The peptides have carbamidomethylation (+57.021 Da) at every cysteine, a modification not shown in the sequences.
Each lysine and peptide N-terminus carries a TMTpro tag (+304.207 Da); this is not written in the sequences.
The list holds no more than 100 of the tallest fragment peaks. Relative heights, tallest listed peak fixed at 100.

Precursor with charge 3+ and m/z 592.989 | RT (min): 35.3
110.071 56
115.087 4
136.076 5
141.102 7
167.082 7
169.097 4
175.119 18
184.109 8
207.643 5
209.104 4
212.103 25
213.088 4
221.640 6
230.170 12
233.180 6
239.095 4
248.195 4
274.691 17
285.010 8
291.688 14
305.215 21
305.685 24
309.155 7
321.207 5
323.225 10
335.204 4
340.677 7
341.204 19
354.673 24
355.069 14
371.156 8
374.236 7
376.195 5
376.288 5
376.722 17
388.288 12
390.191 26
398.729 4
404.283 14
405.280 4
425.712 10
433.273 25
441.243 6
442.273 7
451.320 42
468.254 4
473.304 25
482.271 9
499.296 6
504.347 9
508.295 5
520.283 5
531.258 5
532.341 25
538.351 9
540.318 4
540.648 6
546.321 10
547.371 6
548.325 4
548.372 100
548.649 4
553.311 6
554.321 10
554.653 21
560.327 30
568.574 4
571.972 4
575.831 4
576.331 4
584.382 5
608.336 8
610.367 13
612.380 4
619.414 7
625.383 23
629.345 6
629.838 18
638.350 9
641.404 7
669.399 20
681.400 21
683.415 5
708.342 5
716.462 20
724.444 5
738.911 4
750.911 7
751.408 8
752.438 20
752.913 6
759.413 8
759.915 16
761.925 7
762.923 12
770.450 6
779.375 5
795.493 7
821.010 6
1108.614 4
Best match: S[Phospho]VHAAPNPAPK
Reliability: 0.90
Explained intensity: 49%
Cleavages seen: 7 of 10
From protein: Cordon-bleu protein-like 1 (COBLL1, Q53SF7)
Residues: 887-897
Measured neutral mass: 1775.945 Da
Order not fixed by the main ion series: S1-H3, P6-N7
Fragment assignments: 110.071 imm(H), 141.102 internal AP-CO, 169.097 internal AP, 184.109 internal PN-CO, 209.104 internal HA, 212.103 internal PN, 274.691 y2^2, 305.215 whole tag, 305.685 b3-H3PO4^2, 309.155 internal PNP, 341.204 b4-H3PO4^2, 354.673 b3^2, 376.722 b5-H3PO4^2, 390.191 b4^2, 425.712 b5^2, 451.320 y1, 473.304 b2-H3PO4, 482.271 b7-H3PO4^2, 531.258 b7^2, 548.372 y2, 560.327 prec-H3PO4^3, 610.367 b3-H3PO4, 619.414 y3, 681.400 b4-H3PO4, 708.342 b3, 716.462 y4, 752.438 b5-H3PO4, 779.375 b4
Likely co-fragmented peptide: QVHPDTGISSK [z=3] - 532.341 b2, 538.351 y2, 625.383 y3, 669.399 b3, 795.493 y5, 1108.614 y8

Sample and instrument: Taxonomy: Homo sapiens. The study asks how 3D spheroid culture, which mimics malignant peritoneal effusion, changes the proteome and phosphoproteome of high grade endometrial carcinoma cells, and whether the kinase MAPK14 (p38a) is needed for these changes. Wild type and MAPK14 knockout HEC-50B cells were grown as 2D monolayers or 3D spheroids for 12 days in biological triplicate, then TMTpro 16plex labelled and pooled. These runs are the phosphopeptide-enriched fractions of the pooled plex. Sample conditions: strain: HEC-50B; material: cells; time: 12 days culture; extract: phosphopeptides (Fe-NTA enrichment); mixed conditions: wild type and MAPK14 knockout, 2D monolayer and 3D spheroid; fraction: 2. The proteins had been digested by trypsin. Spectra from Orbitrap Exploris 480, fragmentation method HCD.